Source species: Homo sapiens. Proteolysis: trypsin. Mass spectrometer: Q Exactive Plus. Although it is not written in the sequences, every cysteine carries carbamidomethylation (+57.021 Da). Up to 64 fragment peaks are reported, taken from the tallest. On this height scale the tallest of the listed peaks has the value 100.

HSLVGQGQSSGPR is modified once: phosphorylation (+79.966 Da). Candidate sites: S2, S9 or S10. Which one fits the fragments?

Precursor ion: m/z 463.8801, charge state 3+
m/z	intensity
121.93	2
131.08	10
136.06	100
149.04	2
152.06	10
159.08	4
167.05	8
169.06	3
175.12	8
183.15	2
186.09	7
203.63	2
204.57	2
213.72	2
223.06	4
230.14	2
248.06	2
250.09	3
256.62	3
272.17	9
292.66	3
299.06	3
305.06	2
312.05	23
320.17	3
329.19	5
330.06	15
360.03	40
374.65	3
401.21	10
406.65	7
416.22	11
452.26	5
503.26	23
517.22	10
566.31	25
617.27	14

S2 is the modified position, so the peptide reads HS[Phospho]LVGQGQSSGPR. Judged by b2 at 305.06, y5 at 503.26 and b4 at 517.22, the fit is to S2 and not to S9. S2 fits y4 at 416.22, y5 at 503.26 and b4 at 517.22; the alternative, S10, fails to.

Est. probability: 0.99
Peak annotations: 175.12 y1 | 272.17 y2 | 329.19 y3 | 416.22 y4 | 503.26 y5 | 305.06 b2 | 517.22 b4 | 320.17 b3-H3PO4